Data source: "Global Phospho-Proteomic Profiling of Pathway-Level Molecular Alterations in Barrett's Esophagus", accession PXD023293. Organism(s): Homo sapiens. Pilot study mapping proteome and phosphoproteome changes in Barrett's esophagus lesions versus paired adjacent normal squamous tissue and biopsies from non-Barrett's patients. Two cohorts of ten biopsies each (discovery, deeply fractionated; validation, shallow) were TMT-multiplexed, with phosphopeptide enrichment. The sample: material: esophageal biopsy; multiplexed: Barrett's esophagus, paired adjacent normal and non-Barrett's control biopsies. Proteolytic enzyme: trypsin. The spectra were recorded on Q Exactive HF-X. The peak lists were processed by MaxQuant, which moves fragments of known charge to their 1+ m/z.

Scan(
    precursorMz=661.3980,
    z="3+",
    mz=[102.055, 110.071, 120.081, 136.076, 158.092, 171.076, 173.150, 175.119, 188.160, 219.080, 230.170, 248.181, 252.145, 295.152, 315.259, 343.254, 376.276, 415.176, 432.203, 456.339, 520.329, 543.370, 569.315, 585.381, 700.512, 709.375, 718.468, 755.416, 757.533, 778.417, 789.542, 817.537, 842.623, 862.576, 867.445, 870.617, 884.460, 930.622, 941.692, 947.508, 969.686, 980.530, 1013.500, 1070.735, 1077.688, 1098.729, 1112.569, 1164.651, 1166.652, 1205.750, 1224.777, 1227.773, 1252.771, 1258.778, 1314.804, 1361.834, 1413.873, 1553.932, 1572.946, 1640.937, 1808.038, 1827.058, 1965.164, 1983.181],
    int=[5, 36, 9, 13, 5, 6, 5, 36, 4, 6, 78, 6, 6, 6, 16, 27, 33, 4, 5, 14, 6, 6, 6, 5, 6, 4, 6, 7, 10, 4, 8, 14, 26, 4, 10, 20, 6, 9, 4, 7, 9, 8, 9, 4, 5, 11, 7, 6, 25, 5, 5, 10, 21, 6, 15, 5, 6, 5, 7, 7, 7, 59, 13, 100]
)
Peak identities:
175.119	y1
569.315	y5
755.416	y7
884.460	y8
1013.500	y9
1112.569	y10
343.254	b1
700.512	b2
757.533	b3
870.617	b4
969.686	b5
1098.729	b6
1227.773	b7
1314.804	b8
1413.873	b9
158.092	y1-NH3
295.152	y2-NH3
1553.932	b11-H2O
315.259	a1
842.623	a4
941.692	a5
1070.735	a6
102.055	immonium E
110.071	immonium H
230.170	cleaved tag
Potential peptides:
- (tmt)-IK(tmt)GIVEESVTGVHR, near certain, 99%
PTMs: a TMT 6/10/11-plex tag on the N-terminus and a TMT 6/10/11-plex tag on K2; Calculated mass: 1981.1726 Da; Mass error: -0.2 ppm; Explained intensity: 44%; Source protein: Adenosylhomocysteinase 3 (AHCYL2, Q96HN2); Residues: 329-342; Taxon: Homo sapiens; Order taken from the database: T10-H13